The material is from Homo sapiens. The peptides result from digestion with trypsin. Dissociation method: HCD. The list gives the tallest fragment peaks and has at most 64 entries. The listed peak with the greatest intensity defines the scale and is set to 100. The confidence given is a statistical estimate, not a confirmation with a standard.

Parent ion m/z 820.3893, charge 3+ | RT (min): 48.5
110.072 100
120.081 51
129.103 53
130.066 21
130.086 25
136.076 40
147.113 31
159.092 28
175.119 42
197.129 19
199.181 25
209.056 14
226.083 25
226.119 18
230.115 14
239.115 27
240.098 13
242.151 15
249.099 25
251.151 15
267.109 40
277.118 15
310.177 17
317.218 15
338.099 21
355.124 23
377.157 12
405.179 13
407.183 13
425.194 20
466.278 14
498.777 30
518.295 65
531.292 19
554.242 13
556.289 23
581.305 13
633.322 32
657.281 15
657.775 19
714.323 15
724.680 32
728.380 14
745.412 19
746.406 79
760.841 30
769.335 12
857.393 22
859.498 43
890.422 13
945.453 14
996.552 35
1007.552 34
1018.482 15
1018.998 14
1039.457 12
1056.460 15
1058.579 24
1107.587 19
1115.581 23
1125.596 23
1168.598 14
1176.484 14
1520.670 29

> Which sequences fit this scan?
WTHEQGSVMMFEHLIN(deam)SNGIK
Probability correct: 0.90
Not ruled out: WTHEQGSVMMFEHLINSN(deam)GIK 0.10

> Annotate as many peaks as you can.
110.072 → immonium H
120.081 → immonium F
129.103 → y1-H2O
130.086 → y1-NH3
147.113 → y1
159.092 → immonium W
239.115 → int(TH)
249.099 → int(HE-H2O)
251.151 → int(HL)
267.109 → int(HE)
277.118 → int(FE)
317.218 → y3
407.183 → b3-H2O
425.194 → b3
498.777 → y9++
518.295 → y5
554.242 → b4
633.322 → y6
724.680 → y19+++
746.406 → y7
859.498 → y8
996.552 → y9
1056.460 → b9
1107.587 → y10-H2O
1125.596 → y10